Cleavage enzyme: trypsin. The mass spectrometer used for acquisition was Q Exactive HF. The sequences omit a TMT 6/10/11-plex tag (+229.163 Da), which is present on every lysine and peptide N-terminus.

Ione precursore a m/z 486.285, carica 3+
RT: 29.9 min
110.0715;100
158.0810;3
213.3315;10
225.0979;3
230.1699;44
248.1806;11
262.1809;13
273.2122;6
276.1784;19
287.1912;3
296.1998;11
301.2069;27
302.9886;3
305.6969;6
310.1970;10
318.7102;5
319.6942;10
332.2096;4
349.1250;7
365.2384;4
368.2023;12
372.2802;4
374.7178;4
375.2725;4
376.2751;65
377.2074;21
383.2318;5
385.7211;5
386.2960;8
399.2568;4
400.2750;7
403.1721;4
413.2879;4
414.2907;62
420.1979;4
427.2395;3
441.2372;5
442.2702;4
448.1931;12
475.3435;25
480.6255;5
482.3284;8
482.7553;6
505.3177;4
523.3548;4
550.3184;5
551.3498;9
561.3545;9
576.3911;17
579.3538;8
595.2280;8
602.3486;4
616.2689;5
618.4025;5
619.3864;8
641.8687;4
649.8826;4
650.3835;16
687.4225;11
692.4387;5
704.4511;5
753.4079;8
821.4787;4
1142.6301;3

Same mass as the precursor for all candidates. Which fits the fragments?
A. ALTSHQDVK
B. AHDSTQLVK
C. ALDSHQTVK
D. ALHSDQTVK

Final answer: D, ALHSDQTVK.

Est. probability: 99%
Annotation: 110.0715 (imm(H)) | 225.0979 (internal HS) | 230.1699 (cleaved tag) | 273.2122 (a1) | 276.1784 (b3²⁺) | 301.2069 (b1) | 319.6942 (b4²⁺) | 368.2023 (b5-H2O²⁺) | 376.2751 (y1) | 377.2074 (b5²⁺) | 386.2960 (a2) | 414.2907 (b2) | 441.2372 (b6²⁺) | 475.3435 (y2) | 482.7553 (b7-H2O²⁺) | 523.3548 (a3) | 551.3498 (b3) | 576.3911 (y3) | 687.4225 (y4-NH3) | 704.4511 (y4) | 753.4079 (b5)